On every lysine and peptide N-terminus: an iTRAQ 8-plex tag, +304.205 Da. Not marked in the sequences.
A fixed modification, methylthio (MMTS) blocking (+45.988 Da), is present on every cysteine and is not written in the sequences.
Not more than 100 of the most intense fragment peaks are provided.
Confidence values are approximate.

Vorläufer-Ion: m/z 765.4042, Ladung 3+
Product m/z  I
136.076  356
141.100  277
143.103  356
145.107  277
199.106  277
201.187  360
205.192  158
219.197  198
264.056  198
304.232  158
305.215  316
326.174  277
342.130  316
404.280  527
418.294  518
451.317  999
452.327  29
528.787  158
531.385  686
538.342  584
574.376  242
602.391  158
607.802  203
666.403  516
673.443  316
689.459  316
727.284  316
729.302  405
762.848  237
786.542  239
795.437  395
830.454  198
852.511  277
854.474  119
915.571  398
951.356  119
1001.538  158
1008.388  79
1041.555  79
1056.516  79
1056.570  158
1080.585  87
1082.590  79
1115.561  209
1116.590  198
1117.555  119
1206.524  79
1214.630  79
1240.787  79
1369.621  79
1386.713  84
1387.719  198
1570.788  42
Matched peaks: 451.317 (y1); 538.342 (y2); 666.403 (y4); 795.437 (y5); 1080.585 (y8); 418.294 (b1); 531.385 (b2); 689.459 (b4); 852.511 (b5); 1115.561 (b7); 1214.630 (b8); 1369.621 (b10-NH3); 136.076 (immonium Y); 305.215 (whole tag)
Proposed peptide: LIASYCNVGDIEGASK
Match probability: 99%
Other candidates: none in contention
Theoretical neutral mass: 2293.1908 Da | Bond coverage: 10 of 15 | Source protein: Leucine-rich PPR motif-containing protein, mitochondrial (LRPPRC, P42704) | Location: 203-218 | Species: Homo sapiens | Measured neutral mass: 2293.191 Da | Residues whose order the peaks leave open: A3-S4, C6-N7, G9-I11, G13-A14

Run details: Sample source (organism): Homo sapiens. Recorded for this sample: strain: Calu-3; material: cells. The protein sample was treated with trypsin for digestion. Mass spectrometer: TripleTOF 5600.